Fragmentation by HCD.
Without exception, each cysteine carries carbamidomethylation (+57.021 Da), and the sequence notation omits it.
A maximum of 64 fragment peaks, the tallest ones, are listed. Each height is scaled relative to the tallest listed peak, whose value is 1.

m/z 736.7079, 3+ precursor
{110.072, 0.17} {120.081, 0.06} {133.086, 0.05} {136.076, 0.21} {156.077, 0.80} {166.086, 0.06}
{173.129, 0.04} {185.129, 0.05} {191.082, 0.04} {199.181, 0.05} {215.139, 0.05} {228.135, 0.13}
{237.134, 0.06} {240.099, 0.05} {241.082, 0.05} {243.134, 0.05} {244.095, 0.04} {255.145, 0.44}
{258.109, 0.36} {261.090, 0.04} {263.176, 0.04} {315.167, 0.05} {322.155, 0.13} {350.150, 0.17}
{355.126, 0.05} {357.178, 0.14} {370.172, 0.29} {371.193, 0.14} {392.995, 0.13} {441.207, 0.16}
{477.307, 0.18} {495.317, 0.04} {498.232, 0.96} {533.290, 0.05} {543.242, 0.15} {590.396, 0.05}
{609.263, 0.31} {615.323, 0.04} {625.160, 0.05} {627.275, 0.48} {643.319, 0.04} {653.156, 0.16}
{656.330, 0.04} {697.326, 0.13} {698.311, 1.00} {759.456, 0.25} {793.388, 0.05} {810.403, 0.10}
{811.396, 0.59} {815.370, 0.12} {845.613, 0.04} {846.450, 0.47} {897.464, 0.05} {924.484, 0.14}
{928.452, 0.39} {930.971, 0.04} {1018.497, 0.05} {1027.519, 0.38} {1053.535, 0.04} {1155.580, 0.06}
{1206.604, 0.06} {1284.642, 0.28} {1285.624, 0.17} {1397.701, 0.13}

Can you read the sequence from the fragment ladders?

Charge 3+ and m/z 736.7079 put the neutral mass of the precursor at 2207.102 Da.

y ladder, starting at 19.018 for water plus a proton, read from the C-terminus:
y1 156.077: +137.059 = H
y2 255.145: +99.068 = V
y3 370.172: +115.027 = D
y4 441.207: +71.035 = A
y5 498.232: +57.025 = G
y6 627.275: +129.043 = a gap consistent with E
y7 698.311: +71.036 = A
y8 811.396: +113.085 = L/I
y9 924.484: +113.088 = L/I
Step from the final y ion to the whole peptide (MH+): 1283.63 = residues not identified by this step

b ions: N-terminus first, starting mass one proton (1.007):
b? 815.370: +814.363 = residues not identified by this step
b? 928.452: +113.082 = L/I
b? 1027.519: +99.067 = V
b? 1155.580: +128.061 = Q
b? 1397.701: +242.121 = maybe E + L/I, or K + N, or N + Q; order not shown

Between the cleavages of b 1155.580 and y 924.484, by the precursor mass: 129.05 = E

Together the steps give [gap 814.363]LVQELLA[gap 129.043]GADVH, with each open stretch written as its mass. Read L as L or I.

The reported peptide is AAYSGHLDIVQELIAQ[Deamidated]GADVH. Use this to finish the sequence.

814.363: AAYSGHLD, 814.361 by calculation
129.043: Q[Deamidated], 129.043 by calculation
Whole peptide: calculated 2207.086 Da, measured 2207.102.

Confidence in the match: firm, 99%
Ions assigned: y1 156.077; y2 255.145; y3 370.172; y4 441.207; y5 498.232; y6 627.275; y7 698.311; y8 811.396; y9 924.484; b8 815.370; b9 928.452; b10 1027.519; b11 1155.580; b13 1397.701; y2-H2O 237.134; y6-H2O 609.263; y8-H2O 793.388; b20-NH3++ 1018.497; internal IA 185.129; internal EL-CO 215.139; internal VQ 228.135; internal QE-H2O 240.099; internal EL 243.134; internal GAD 244.095; internal QE 258.109; internal VQE 357.178; internal QEL 371.193; imm. H 110.072; imm. Y 136.076